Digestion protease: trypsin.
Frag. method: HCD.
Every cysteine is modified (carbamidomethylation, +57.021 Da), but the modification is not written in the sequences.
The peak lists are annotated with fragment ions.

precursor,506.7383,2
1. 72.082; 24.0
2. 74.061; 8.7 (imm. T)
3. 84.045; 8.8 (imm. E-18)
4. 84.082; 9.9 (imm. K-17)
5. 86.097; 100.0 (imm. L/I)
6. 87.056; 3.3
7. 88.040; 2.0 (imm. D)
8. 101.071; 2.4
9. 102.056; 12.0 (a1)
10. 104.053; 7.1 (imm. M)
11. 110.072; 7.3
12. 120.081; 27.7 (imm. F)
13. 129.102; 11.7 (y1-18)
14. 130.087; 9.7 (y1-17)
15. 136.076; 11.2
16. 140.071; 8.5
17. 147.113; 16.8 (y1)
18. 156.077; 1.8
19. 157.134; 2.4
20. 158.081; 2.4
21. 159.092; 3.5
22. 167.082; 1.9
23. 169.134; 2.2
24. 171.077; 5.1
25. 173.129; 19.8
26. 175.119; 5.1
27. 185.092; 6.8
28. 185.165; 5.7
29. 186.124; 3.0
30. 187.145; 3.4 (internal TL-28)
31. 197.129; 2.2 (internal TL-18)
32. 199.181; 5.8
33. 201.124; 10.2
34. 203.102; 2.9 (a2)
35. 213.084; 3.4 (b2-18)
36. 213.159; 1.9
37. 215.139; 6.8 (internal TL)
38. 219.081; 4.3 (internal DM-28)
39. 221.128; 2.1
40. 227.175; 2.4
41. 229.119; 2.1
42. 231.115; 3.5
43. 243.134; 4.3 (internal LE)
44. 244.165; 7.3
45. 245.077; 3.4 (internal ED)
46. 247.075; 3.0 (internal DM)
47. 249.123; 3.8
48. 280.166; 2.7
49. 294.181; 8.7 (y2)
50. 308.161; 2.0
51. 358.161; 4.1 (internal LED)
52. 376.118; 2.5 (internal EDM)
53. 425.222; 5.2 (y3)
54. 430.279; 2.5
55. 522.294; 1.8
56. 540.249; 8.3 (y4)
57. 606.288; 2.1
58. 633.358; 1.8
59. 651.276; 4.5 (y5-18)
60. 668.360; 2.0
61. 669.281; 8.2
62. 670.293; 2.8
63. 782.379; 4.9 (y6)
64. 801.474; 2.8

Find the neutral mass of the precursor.
1011.462 Da; that is (m/z − 1.00728) times 2.

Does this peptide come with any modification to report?
No reportable modification.

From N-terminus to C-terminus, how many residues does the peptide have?
8 amino acid residues.

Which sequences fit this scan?
  ETLEDMFK (confidence 99%)